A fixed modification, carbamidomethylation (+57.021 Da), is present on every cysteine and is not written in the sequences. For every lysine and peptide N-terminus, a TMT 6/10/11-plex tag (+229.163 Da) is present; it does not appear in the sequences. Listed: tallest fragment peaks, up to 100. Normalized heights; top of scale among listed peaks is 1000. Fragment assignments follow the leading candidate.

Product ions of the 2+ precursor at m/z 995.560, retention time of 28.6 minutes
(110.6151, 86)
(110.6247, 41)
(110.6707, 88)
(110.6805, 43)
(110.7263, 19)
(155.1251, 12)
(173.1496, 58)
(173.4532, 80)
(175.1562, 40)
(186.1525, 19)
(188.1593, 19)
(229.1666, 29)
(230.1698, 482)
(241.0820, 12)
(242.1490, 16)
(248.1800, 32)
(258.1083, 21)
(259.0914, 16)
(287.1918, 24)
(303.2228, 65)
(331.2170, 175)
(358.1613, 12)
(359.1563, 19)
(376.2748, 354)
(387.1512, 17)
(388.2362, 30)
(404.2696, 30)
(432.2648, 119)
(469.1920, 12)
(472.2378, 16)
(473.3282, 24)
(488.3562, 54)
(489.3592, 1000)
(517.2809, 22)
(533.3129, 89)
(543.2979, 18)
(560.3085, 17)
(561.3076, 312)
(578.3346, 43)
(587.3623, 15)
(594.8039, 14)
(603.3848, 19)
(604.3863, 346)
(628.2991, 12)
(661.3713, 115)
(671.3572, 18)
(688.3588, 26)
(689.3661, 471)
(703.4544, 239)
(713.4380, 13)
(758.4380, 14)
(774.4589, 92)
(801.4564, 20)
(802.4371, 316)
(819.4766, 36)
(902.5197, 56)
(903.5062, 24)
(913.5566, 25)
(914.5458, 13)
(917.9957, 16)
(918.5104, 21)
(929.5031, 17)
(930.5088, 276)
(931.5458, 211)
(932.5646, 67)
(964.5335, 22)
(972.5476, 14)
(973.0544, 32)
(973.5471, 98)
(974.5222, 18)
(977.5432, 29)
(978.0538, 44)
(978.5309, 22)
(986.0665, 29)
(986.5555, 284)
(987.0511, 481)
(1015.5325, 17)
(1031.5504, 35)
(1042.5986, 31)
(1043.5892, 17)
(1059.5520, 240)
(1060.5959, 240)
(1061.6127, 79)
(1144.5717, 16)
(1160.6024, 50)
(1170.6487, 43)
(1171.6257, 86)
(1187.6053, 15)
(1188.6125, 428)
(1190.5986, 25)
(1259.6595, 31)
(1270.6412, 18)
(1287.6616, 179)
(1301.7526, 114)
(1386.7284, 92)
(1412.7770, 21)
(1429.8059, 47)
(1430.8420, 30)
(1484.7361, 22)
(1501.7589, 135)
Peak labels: {"376.2748": "y1", "489.3592": "y2", "604.3863": "y3", "703.4544": "y4", "1301.7526": "y9", "1429.8059": "y10", "331.2170": "b1", "432.2648": "b2", "561.3076": "b3", "689.3661": "b4", "930.5088": "b6", "1059.5520": "b7", "1287.6616": "b9", "1386.7284": "b10", "1501.7589": "b11", "587.3623": "y3-NH3", "913.5566": "y6-H2O", "914.5458": "y6-NH3", "1042.5986": "y7-H2O", "1043.5892": "y7-NH3", "1170.6487": "y8-H2O", "1412.7770": "y10-NH3", "543.2979": "b3-H2O", "671.3572": "b4-H2O", "1270.6412": "b9-NH3", "1484.7361": "b11-NH3", "303.2228": "a1", "404.2696": "a2", "533.3129": "a3", "661.3713": "a4", "902.5197": "a6", "1031.5504": "a7", "1259.6595": "a9", "986.5555": "p-H2O^2+", "987.0511": "p-NH3^2+", "241.0820": "internal EE-H2O", "242.1490": "internal QL", "258.1083": "internal EQ", "259.0914": "internal EE", "358.1613": "internal EEV", "359.1563": "internal TEQ", "387.1512": "internal QEE", "472.2378": "internal TEQL", "230.1698": "whole tag"}
Matches:
1. TTEQLQEEVVDLK - 99%
Chemical formula: C81[13C]8H150N18[15N]2O30 | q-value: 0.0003 | Observed mass: 1989.105 Da | Residues whose order the peaks leave open: L5-Q6, E8-V9

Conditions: The sample was obtained from Arabidopsis thaliana. Sample conditions: material: seedling. The enzyme used for digestion was trypsin. The spectra come from Q Exactive, and fragmentation was by HCD.